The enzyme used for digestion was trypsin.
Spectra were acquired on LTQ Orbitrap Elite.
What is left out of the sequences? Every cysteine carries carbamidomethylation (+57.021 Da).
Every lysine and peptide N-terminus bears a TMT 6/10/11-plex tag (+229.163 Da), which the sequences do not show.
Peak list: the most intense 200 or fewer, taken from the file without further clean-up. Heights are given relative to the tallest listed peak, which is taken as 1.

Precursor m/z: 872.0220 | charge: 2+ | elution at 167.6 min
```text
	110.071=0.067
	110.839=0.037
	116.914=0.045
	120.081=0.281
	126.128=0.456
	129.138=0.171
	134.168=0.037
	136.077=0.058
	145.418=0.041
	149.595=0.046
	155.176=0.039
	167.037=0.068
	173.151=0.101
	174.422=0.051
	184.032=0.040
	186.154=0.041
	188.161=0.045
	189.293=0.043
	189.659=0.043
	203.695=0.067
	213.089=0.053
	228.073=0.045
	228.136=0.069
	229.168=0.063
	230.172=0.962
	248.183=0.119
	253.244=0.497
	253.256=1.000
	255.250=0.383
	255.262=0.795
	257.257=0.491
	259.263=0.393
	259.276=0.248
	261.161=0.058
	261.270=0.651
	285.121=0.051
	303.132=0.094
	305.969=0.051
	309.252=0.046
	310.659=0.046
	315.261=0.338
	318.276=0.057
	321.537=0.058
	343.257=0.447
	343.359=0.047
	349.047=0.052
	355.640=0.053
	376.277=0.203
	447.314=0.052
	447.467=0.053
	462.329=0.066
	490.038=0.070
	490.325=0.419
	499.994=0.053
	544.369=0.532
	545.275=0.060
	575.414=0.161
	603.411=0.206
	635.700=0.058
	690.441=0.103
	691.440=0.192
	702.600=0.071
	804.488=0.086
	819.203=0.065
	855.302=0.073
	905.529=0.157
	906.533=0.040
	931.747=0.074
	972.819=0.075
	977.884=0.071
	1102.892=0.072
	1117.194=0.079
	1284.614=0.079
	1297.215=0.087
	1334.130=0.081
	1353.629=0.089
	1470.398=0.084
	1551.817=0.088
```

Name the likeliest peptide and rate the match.
IFISNTFFPAK (very high)

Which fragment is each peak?
376.277 = y1 | 447.314 = y2 | 544.369 = y3 | 691.440 = y4 | 343.257 = b1 | 490.325 = b2 | 603.411 = b3 | 690.441 = b4 | 804.488 = b5 | 905.529 = b6 | 315.261 = a1 | 462.329 = a2 | 575.414 = a3 | 285.121 = internal SNT-H2O | 303.132 = internal SNT | 120.081 = Imm-F | 230.172 = cleaved tag | 126.128 = reporter ion | 129.138 = reporter ion | 906.533 = b6 iso1

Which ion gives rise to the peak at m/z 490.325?
That's b2 at m/z 490.325, in other words the first 2 residues (IF), charge 1+.

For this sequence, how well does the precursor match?
Theory gives m/z 872.0159; the error is then +7.0 ppm.

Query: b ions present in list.
b1, b2, b3, b4, b5 and b6.

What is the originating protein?
SWI/SNF-related matrix-associated actin-dependent regulator of chromatin subfamily D (MGAL_10B057459, A0A8B6ED93), residues 178 to 188 (shared; other genes: 1).